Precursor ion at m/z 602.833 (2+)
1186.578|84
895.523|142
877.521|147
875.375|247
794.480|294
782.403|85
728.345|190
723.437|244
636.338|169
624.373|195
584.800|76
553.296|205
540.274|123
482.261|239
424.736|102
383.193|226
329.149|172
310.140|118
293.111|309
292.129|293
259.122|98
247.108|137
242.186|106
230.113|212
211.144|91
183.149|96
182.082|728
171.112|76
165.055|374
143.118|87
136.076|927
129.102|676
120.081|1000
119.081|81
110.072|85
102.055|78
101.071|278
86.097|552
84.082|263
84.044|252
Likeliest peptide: KLPIGDVATQY
Posterior probability: 99%
Modified residues: none; Matched intensity: 56%; Backbone bonds with an ion: 6 of 10; Protein's organism: Homo sapiens; Measured neutral mass: 1203.651 Da
Interpreted peaks: {"84.044": "Imm-Q-NH3", "84.082": "Imm-K-NH3", "86.097": "Imm-L/I", "101.071": "Imm-Q", "136.076": "Imm-Y", "182.082": "y1+", "242.186": "b2+", "292.129": "y2-H2O+", "293.111": "y2-NH3+", "310.140": "y2+", "383.193": "internal PIGD", "482.261": "internal PIGDV", "553.296": "internal PIGDVA", "624.373": "b6+", "723.437": "b7+", "794.480": "b8+", "877.521": "b9-H2O+", "895.523": "b9+"}

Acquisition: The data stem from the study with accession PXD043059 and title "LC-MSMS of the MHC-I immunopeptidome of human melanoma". Material from Homo sapiens was analysed. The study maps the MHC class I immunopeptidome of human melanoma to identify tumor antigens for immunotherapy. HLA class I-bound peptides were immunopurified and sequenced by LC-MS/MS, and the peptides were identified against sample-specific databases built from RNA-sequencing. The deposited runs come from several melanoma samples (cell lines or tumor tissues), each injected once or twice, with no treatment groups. Sample details: extract: MHC class I immunoprecipitated peptides. Note that the peptides were measured with no protease digestion. The experiment used orbitrap as its mass spectrometer.